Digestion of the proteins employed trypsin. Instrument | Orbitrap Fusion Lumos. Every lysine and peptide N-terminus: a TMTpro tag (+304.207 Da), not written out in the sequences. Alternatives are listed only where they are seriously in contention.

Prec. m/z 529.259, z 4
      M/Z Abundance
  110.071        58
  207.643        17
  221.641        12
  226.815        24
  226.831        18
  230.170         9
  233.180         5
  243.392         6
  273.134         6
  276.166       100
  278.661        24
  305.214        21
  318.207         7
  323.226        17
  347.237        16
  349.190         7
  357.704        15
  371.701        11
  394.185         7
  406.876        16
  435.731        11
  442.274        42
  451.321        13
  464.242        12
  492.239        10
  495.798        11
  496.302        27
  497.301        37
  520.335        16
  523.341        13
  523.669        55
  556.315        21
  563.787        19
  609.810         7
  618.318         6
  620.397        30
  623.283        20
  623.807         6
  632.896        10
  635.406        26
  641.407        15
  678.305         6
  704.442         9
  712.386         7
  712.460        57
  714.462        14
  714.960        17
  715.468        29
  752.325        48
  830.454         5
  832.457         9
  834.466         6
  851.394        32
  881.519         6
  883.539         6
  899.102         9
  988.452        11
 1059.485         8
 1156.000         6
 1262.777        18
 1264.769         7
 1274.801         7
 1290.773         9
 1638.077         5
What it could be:
* HNWQGQAHVEMTDTR	very strong, 99%
Modifications: only the fixed ones
Formula: C83[13C]7H137N27[15N]2O28S
Bonds covered: 12 of 14
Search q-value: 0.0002
Precursor neutral mass: 2113.007 Da
What each peak is: Imm-H at 110.071; b1++ at 221.641; y2 at 276.166; b2++ at 278.661; intact tag at 305.214; b3++ at 371.701; int GQAH at 394.185; b4++ at 435.731; b1 at 442.274; b5++ at 464.242; y4 at 492.239; b2 at 556.315; b7++ at 563.787; y5 at 623.283; b8-NH3++ at 623.807; y12-NH3++ at 678.305; y6 at 752.325; y7 at 851.394; y8 at 988.452; y9 at 1059.485